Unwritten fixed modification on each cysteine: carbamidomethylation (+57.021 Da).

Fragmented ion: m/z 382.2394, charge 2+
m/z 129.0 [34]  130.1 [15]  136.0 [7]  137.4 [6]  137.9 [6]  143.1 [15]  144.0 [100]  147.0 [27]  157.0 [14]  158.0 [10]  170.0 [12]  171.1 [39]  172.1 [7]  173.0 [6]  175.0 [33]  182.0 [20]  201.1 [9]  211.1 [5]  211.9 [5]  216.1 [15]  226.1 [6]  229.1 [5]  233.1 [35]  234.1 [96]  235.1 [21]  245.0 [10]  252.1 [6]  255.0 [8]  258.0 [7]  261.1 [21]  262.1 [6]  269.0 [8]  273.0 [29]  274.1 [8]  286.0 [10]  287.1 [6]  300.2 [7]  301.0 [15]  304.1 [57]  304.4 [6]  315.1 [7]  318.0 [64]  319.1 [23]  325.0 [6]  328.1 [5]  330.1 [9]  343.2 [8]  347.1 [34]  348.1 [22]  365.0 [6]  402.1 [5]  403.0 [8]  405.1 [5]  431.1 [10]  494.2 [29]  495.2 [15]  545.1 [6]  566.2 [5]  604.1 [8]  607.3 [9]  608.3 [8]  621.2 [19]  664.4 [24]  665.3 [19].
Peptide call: VGIFLSK, 99%
Modified residues: none | Elemental formula: C37H62N8O9 | Theoretical neutral mass: 762.4640 Da | Share of listed intensity explained: 31% | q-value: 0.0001
Peaks accounted for: 129.0 a2 | 147.0 y1 | 157.0 b2 | 216.1 y2-H2O | 234.1 y2 | 252.1 b3-H2O | 304.1 y5 2+ | 347.1 y3 | 494.2 y4 | 607.3 y5 | 664.4 y6

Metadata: The sample comes from Trichodesmium erythraeum IMS101. Sample details: strain: IMS101. Proteins were cut into peptides with trypsin. Tandem mass spectra were obtained on Orbitrap Fusion. Fragment masses are of low resolution, good to about 0.5 m/z.